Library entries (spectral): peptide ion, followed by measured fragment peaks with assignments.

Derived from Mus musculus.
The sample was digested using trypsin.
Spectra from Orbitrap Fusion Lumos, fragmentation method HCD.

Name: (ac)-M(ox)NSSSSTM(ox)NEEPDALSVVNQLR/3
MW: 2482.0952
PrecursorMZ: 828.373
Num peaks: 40
174.087 4 internal-NS-CO
175.119 14 y_1+
178.203 11
185.092 5 internal-PD-CO
190.053 44 b_1+
202.082 7 internal-NS
213.087 24 internal-PD
226.082 5 internal-NE-H2O
230.170 6
243.109 6 internal-NQ
244.093 6 internal-NE
262.086 5 internal-M(ox)N
284.124 24 internal-PDA
288.203 5 y_2+
304.096 11 b_2+
324.119 4
327.131 4 b_3-CH4SO+
342.177 4 internal-VNQ
363.134 6 a_3+
369.214 4
373.118 5 b_3-H2O+
373.136 5 internal-NEE
376.276 8
391.129 16 b_3+
416.262 4 y_3+
460.150 5 b_4-H2O+
513.279 6 y_4-NH3+
530.305 18 y_4+
629.374 35 y_5+
728.442 26 y_6+
815.474 78 y_7+
928.558 30 y_8+
999.595 41 y_9+
1114.622 17 y_10+
1193.665 5 y_11-H2O+
1194.649 5 y_11-NH3+
1211.674 100 y_11+
1322.707 4 y_12-H2O+
1340.717 12 y_12+
1583.803 4 y_14+
Certainty: very high

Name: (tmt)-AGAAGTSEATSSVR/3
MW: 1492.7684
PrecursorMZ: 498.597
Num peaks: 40
153.066 9
158.092 10 y_1-NH3+
171.076 17 internal-TS-H2O
175.119 31 y_1+
178.200 60
178.207 18
189.087 14 internal-TS
199.071 8 internal-SE-H2O
210.087 9
217.082 21 internal-SE
230.170 22 cleaved tag
257.160 9 y_2-NH3+
301.207 8 b_1+
306.687 17
350.203 24
355.195 35
358.229 17 b_2+
361.219 18 y_3+
364.200 11
376.276 10
401.271 19 a_3+
429.266 88 b_3+
448.251 48 y_4+
472.308 14 a_4+
500.303 81 b_4+
531.288 9 y_5-H2O+
549.299 95 y_5+
557.325 100 b_5+
602.326 17 y_6-H2O+
614.346 13
620.336 99 y_6+
630.377 17 a_6+
640.362 24 b_6-H2O+
658.372 43 b_6+
727.394 33 b_7-H2O+
731.369 19 y_7-H2O+
745.404 20 b_7+
749.378 42 y_7+
836.410 34 y_8+
874.449 12 b_8+
Certainty: very high

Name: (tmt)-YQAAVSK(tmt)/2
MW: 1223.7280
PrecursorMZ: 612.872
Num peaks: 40
173.150 8
178.204 12
186.153 6
188.160 5
230.170 100 cleaved tag
365.239 31 a_1+
376.276 31 y_1+
393.234 45 b_1+
463.308 52 y_2+
493.298 12 a_2+
521.293 42 b_2+
562.377 28 y_3+
564.335 12 a_3+
568.311 7
580.855 21
592.330 36 b_3+
603.867 4 prec-H2O++
604.358 9 prec-NH3++
633.414 36 y_4+
635.372 8 a_4+
663.367 58 b_4+
686.440 6 y_5-H2O+
704.451 39 y_5+
734.441 9 a_5+
762.435 45 b_5+
769.477 4
814.500 5 y_6-H2O+
815.483 13 y_6-NH3+
832.510 38 y_6+
849.467 15 b_6+
867.478 10
894.478 8
995.573 28
1003.575 4
1006.586 5
1049.590 4
1052.597 6
1066.610 30
1067.607 54
1070.617 100
Certainty: very high